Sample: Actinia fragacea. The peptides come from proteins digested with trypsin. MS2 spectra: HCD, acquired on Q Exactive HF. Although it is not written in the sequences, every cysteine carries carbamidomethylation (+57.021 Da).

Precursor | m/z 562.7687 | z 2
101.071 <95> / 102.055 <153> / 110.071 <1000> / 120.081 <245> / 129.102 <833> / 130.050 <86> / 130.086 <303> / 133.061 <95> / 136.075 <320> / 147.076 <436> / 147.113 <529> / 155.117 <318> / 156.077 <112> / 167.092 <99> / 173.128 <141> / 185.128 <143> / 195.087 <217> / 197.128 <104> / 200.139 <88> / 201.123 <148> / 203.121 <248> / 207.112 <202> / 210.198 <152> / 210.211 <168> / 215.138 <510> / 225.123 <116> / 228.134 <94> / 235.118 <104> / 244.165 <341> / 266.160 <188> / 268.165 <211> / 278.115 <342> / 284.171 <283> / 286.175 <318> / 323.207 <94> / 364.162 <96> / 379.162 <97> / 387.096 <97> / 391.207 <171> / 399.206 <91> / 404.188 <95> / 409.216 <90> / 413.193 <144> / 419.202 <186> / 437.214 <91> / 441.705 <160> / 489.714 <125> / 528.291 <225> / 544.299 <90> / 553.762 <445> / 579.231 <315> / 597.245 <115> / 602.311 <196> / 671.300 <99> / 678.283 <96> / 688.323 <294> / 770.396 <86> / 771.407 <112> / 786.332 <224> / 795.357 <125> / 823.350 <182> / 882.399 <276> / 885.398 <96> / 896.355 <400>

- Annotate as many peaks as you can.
  102.06 → a(1)
110.07 → imm H
120.08 → imm F
129.10 → y(1)-H2O
130.09 → y(1)-NH3
147.11 → y(1)
167.09 → internal GH-CO
195.09 → internal GH
215.14 → a(2)
225.12 → b(2)-H2O
266.16 → y(2)-H2O
284.17 → y(2)
409.22 → a(4)
413.19 → y(6)^2+
419.20 → b(4)-H2O
437.21 → b(4)
441.71 → y(7)^2+
489.71 → b(8)^2+
528.29 → y(4)
553.76 → precursor-H2O^2+
579.23 → b(5)-H2O
597.25 → b(5)
671.30 → y(5)-NH3
688.32 → y(5)
823.35 → b(7)-H2O
882.40 → y(7)

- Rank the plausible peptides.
  ELGHCPFHK 0.99

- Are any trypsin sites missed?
  There are none.

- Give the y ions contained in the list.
  y1, y2, y4, y5, y6 and y7.

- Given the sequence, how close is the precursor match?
  That is an error of -0.4 ppm, since the calculated m/z is 562.7689.